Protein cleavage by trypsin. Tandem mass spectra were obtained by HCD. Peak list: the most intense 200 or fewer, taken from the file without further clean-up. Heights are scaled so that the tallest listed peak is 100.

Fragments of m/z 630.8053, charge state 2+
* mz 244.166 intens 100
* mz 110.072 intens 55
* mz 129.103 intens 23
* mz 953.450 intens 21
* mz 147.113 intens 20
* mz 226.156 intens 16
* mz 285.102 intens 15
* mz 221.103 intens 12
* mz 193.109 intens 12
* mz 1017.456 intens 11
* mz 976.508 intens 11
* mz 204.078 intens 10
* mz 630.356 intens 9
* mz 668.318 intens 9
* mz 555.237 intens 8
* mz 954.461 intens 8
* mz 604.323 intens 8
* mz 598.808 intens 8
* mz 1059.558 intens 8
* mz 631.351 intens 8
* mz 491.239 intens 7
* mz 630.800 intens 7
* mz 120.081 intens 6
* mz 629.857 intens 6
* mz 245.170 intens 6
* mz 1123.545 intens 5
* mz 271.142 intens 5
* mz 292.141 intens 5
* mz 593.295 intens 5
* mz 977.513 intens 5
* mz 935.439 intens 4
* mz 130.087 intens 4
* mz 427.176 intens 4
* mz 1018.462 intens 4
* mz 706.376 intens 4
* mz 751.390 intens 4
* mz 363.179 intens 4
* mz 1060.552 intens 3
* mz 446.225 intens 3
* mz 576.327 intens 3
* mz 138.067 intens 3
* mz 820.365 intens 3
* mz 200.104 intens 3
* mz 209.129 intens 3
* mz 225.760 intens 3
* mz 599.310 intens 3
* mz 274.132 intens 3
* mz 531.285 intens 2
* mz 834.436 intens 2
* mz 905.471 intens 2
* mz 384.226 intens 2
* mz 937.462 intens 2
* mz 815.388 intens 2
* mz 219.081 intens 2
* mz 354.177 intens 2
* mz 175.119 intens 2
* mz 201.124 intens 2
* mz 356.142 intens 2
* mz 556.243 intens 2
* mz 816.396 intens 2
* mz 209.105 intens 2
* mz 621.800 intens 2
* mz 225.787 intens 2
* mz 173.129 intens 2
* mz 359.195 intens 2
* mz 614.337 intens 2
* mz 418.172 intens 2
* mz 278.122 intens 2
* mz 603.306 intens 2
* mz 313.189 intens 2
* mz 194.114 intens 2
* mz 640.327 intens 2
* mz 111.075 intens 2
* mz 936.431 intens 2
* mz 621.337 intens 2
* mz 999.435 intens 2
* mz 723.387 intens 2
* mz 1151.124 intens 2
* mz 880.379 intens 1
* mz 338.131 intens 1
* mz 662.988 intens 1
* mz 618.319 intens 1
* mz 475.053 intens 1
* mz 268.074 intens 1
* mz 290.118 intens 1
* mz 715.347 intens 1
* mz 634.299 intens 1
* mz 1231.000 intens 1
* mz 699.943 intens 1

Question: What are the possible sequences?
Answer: HM(+15.99)AAQIFSDPK
Estimated confidence: confident, 99%

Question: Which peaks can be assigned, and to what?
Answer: 110.072 -> immonium H | 111.075 -> immonium H 13C | 120.081 -> immonium F | 129.103 -> y1-H2O+ | 130.087 -> y1-NH3+ | 147.113 -> y1+ | 200.104 -> internal AQ | 219.081 -> internal M(+15.99)A | 221.103 -> b2-CH4SO+ | 226.156 -> y2-H2O+ | 244.166 -> y2+ | 245.170 -> y2+ 13C | 271.142 -> internal AAQ | 278.122 -> b5++ | 285.102 -> b2+ | 290.118 -> internal M(+15.99)AA | 292.141 -> b3-CH4SO+ | 313.189 -> internal AQI | 338.131 -> b3-H2O+ | 356.142 -> b3+ | 359.195 -> y3+ | 363.179 -> b4-CH4SO+ | 384.226 -> internal AAQI | 427.176 -> b4+ | 446.225 -> y4+ | 491.239 -> b5-CH4SO+ | 555.237 -> b5+ | 556.243 -> b5+ 13C | 593.295 -> y5+ | 598.808 -> parent-CH4SO++ | 599.310 -> parent-CH4SO++ 13C | 604.323 -> b6-CH4SO+ | 621.800 -> parent-H2O++ | 640.327 -> a6+ | 668.318 -> b6+ | 706.376 -> y6+ | 751.390 -> b7-CH4SO+ | 815.388 -> b7+ | 816.396 -> b7+ 13C | 834.436 -> y7+ | 905.471 -> y8+ | 953.450 -> b9-CH4SO+ | 954.461 -> b9-CH4SO+ 13C | 976.508 -> y9+ | 977.513 -> y9+ 13C | 999.435 -> b9-H2O+ | 1017.456 -> b9+ | 1018.462 -> b9+ 13C | 1123.545 -> y10+

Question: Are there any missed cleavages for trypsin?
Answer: No.